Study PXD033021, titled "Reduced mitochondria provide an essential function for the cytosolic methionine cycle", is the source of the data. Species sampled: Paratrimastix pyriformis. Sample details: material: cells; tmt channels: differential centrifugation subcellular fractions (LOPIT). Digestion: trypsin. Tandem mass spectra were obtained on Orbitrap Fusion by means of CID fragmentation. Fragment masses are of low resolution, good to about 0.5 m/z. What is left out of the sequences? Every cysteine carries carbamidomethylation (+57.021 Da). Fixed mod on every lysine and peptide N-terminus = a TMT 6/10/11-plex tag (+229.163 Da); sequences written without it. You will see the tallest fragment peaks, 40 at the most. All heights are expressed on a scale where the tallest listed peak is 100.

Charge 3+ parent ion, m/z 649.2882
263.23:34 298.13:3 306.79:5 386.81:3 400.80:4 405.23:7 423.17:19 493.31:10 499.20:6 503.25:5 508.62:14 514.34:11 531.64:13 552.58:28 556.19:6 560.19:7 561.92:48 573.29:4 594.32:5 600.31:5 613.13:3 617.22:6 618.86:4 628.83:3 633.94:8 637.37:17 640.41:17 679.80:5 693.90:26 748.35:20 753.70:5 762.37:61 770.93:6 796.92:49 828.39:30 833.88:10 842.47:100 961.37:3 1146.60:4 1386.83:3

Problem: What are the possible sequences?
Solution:
1. CIHCGQCQLHCPF (0.99)

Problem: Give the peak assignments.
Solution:
263.23  y2
400.80  b4++
405.23  y3-H2O
423.17  y3
493.31  b6++
503.25  b2
508.62  b10+++
560.19  y4
561.92  b11+++
573.29  b7++
637.37  b8++
640.41  b3
693.90  b9++
762.37  b10++
842.47  b11++
961.37  y7
1146.60  y9
1386.83  b9